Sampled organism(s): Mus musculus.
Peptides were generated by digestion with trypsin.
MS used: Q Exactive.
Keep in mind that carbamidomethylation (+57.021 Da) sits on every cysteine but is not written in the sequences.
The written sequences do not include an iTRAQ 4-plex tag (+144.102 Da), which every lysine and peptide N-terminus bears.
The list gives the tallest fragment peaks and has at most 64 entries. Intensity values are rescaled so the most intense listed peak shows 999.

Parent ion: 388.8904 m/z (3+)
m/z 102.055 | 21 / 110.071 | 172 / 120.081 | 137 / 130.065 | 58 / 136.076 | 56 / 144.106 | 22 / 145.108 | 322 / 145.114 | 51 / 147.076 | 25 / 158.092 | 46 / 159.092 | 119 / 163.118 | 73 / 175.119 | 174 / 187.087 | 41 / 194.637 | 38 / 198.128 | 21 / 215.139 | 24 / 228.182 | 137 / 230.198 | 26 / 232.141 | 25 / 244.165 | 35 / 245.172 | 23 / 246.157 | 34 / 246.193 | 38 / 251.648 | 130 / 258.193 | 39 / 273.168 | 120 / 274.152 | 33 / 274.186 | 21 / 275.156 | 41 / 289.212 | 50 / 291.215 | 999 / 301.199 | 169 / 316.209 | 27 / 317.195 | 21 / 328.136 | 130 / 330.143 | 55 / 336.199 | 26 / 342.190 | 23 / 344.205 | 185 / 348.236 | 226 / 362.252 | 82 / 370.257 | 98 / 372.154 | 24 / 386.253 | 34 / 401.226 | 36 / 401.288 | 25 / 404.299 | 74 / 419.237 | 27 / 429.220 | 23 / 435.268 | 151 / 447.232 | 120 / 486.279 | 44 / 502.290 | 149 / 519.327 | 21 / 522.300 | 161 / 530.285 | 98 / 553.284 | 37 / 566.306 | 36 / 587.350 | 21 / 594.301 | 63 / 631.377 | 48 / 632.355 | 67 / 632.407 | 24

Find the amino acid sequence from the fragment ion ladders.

The neutral mass of the precursor (m/z 388.8904, 3+) is 1163.649 Da.

Reading from the C-terminal end, the y series starts at water plus a proton (19.018):
y1 291.215: +272.197 = K(+144.10)
y2 348.236: +57.021 = G
y3 435.268: +87.032 = S
y4 522.300: +87.032 = S
Final y -> MH+: 642.36 = an unread stretch

From the N-terminus, the b series, with one proton (1.007) as its origin:
b1 273.168: +272.161 = Q with the terminal +144.10
b2 344.205: +71.037 = A
b3 530.285: +186.080 = W

b 530.285 plus y 522.300 differs from the neutral mass plus two protons by 113.08 = L/I

The match is QAWISSGK (calculated mass 1163.654 Da). The steps do not tell L from I, so the letters chosen there are not shown by the ladders.

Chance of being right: 99%
Peaks accounted for:
145.108 → tag ion
159.092 → W immonium
245.172 → a_1
273.168 → b_1
274.186 → y_1-NH3
291.215 → y_1
316.209 → a_2
344.205 → b_2
348.236 → y_2
435.268 → y_3
502.290 → a_3
522.300 → y_4
530.285 → b_3